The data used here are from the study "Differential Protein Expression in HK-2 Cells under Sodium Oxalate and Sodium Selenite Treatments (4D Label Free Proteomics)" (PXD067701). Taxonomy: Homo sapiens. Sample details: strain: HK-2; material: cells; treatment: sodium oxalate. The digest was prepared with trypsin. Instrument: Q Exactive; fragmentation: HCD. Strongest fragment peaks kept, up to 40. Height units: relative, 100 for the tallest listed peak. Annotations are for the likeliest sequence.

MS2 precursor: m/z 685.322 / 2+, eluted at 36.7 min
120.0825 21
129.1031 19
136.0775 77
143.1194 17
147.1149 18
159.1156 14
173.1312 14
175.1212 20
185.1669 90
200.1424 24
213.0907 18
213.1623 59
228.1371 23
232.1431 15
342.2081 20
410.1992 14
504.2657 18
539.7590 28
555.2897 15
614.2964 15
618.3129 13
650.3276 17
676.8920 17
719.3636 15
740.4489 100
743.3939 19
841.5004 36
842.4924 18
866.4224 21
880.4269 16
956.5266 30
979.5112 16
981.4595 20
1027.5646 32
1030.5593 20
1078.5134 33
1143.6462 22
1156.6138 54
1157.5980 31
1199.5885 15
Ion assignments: y1 +R 175.1212; y4 +PTM 504.2657; y5 +N 618.3129; y6 +T 719.3636; y7 +F 866.4224; y8 +D 981.4595; y9 +P 1078.5134; y9(2+) 539.7590; imm F 120.0825; imm Y 136.0775
Ranking: {"AGYPDFTNPTMR": 0.99}
Modifications: none | Chemical formula: C60H88N16O19S | Cleavages seen: 7 of 11 | Protein match: Neutral alpha-glucosidase AB (GANAB, Q14697) | Protein positions: 507-518 | Taxon: Homo sapiens | Precursor neutral mass: 1368.629 Da | Termini: one end was not made by the enzyme